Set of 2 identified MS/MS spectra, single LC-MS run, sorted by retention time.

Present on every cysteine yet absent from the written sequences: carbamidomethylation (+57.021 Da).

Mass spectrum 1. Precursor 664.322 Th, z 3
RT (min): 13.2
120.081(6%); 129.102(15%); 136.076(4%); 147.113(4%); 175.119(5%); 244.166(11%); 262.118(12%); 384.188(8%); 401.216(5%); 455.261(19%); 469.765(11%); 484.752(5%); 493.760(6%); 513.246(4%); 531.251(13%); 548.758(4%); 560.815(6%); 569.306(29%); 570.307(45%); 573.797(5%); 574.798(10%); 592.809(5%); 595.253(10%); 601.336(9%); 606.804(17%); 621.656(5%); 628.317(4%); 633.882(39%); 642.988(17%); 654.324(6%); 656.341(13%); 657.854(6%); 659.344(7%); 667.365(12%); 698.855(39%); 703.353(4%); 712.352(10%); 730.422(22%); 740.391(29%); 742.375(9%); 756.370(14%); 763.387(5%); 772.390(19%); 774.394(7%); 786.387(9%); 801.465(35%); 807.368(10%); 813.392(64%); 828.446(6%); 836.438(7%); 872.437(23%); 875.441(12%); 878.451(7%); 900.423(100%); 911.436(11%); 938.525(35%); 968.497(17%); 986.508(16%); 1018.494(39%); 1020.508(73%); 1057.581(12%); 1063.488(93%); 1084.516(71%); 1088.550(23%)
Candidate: DGM(ox)KFPDM(ox)VHAFKPNPK (prob. 0.99)
PTMs: oxidation on M3 and oxidation on M8
Monoisotopic mass: 1989.9441 Da
Bond coverage: 10 of 16
Peak identities: 698.855 [y12^2+], 801.465 [y7], 938.525 [y8], 740.391 [y13-CH4SO^2+], 730.422 [y6], 772.390 [y13^2+], 455.261 [y4], 642.988 [parent-CH4SO^3+], 129.102 [y1-H2O], 244.166 [y2], 469.765 [y8^2+], 595.253 [b5], 384.188 [b4-CH4SO], 836.438 [y14^2+], 560.815 [y10-CH4SO^2+], 120.081 [imm. F], 763.387 [y13-H2O^2+], 592.809 [y10^2+], 147.113 [y1]

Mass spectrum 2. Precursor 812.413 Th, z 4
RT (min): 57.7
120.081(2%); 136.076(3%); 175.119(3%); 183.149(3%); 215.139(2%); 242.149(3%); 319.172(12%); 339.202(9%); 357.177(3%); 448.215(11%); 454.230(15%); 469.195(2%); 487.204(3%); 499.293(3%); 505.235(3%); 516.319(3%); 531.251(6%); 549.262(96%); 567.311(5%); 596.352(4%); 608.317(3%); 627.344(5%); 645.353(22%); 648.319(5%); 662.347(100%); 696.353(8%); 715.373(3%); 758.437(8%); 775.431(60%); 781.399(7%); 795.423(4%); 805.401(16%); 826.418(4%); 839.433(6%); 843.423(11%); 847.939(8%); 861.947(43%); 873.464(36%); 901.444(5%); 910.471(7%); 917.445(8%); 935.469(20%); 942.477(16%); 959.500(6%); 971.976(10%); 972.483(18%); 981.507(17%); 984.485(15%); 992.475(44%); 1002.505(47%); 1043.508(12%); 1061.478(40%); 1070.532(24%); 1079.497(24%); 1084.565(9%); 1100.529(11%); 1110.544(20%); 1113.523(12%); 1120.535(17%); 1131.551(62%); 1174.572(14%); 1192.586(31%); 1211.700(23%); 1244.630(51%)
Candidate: AGIPLQDLEFVQFHPTGIYGAGCLITEGSR (prob. 0.90)
PTMs: only the fixed ones
Monoisotopic mass: 3245.6179 Da
Bond coverage: 12 of 29
Peak identities: 662.347 [y6], 549.262 [y5], 775.431 [y7], 1002.505 [y27^3+], 992.475 [y9], 935.469 [y8], 1120.535 [y11], 454.230 [int PLQD], 319.172 [y3], 448.215 [y4], 339.202 [b4], 1084.565 [b10], 696.353 [int PLQDLE], 917.445 [y8-H2O], 531.251 [y5-H2O], 567.311 [int PLQDL], 136.076 [imm. Y], 242.149 [b3], 175.119 [y1], 357.177 [int LQD], 215.139 [int IT], 120.081 [imm. F]

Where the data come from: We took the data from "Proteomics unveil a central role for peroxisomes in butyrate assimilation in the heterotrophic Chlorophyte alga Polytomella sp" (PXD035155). Derived from Polytomella sp. SAG 198.80. Conditions of this sample: strain: SAG 198.80; material: cells; medium: HBP medium with butyrate (1 gC/L); time: exponential growth phase. Cleaved with trypsin. The measurements were made on Q Exactive HF.